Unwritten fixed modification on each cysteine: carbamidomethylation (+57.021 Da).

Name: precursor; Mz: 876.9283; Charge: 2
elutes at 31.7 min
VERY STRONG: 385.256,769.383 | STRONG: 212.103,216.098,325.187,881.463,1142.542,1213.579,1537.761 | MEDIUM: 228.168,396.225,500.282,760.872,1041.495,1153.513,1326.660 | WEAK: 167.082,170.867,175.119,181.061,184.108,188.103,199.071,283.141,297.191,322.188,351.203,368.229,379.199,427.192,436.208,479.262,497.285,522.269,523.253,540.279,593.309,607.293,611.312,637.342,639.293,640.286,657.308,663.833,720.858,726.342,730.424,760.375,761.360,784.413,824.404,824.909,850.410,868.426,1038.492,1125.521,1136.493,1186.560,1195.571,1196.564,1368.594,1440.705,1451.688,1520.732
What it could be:
* SQPNLATCPFHDPLR	0.99
Molecular formula: C76H117N23O23S | Precursor error: +0.4 ppm | Explained intensity: 86% | Protein: Cystatin C (CST3, A0A3Q2I5T2) | Neutral mass: 1751.842 Da | Order not shown by the fragments: S1-Q2, P13-L14
Labelled peaks:
mz,ion
769.383,y13++
385.256,y3
1142.542,y9
1213.579,y10
1537.761,y13
881.463,y7
212.103,int(PN)
216.098,b2
325.187,int(PNL)
1041.495,y8
1326.660,y11
396.225,int(PNLA)
760.872,y13-NH3++
500.282,y4
760.375,y13-H2O++
1440.705,y12
175.119,y1
637.342,y5
720.858,y12++
663.833,y11++
1368.594,b12
540.279,b5
368.229,y3-NH3
184.108,int(PN-CO)
607.293,y10++
1520.732,y13-NH3
824.909,y14-H2O++ iso1
199.071,b2-NH3
427.192,b4
522.269,b5-H2O
784.413,y6
1195.571,y10-H2O
1125.521,y9-NH3
824.404,y14-H2O++
523.253,b5-NH3
188.103,a2
611.312,b6
593.309,b6-H2O

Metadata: The sample comes from Equus caballus. Sample details: material: seminal plasma. Proteins were proteolysed with trypsin. Instrument: Q Exactive HF, HCD.